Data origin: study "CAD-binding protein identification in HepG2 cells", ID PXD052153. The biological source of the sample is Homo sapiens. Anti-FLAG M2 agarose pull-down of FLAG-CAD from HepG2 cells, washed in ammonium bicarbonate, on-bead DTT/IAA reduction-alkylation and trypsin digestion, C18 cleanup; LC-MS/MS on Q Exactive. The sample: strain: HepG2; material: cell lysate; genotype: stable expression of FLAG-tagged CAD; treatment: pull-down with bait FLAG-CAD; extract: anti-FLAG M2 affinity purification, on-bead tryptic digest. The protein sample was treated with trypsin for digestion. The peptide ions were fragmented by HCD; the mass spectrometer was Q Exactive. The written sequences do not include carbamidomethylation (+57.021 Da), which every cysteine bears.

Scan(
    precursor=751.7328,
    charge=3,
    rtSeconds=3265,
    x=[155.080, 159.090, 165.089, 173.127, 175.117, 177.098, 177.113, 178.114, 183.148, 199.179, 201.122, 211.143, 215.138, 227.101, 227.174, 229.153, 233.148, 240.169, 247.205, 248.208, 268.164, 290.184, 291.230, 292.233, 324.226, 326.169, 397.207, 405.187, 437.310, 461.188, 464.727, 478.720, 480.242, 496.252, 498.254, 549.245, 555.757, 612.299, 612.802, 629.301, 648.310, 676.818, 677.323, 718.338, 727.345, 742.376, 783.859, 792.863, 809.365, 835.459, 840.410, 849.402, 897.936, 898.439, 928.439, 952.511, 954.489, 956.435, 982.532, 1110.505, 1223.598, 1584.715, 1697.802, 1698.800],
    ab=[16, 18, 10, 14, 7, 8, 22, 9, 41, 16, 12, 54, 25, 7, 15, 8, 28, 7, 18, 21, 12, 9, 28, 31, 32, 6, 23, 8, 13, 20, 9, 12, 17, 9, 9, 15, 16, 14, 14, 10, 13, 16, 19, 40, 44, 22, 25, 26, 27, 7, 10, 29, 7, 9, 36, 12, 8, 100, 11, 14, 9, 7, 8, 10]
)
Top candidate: CGSRPPPGFPGLETMLPLLLT
Probability correct: 99%
PTMs: only the fixed ones | Precursor error: +3.0 ppm | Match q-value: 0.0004 | Protein: Multifunctional protein CAD (CAD, P27708) | Position in protein: 1696-1716 | Organism: Homo sapiens
Annotation: b9+ at 956.435; int LP at 211.143; b14++ at 727.345; int LP-CO at 183.148; b14-H2O++ at 718.338; a9+ at 928.439; int LPL at 324.226; b16++ at 849.402; y2+ at 233.148; b8+ at 809.365; b15++ at 792.863; y2-H2O+ at 215.138; b15-H2O++ at 783.859; int PGLE at 397.207; b4+ at 461.188; b13++ M+1 at 677.323; int PG at 155.080; b11++ at 555.757; b13++ at 676.818; int LL-CO at 199.179; int LL at 227.174; b11+ at 1110.505; b12++ M+1 at 612.802; b12++ at 612.299; int LPLL at 437.310; b9++ at 478.720; int PGL at 268.164; b16+ M+1 at 1698.800; b12+ at 1223.598; b17++ M+1 at 898.439; int PGLET at 498.254; int PPPGF at 496.252; b16+ at 1697.802; b8++ at 405.187; b15+ at 1584.715; b17++ at 897.936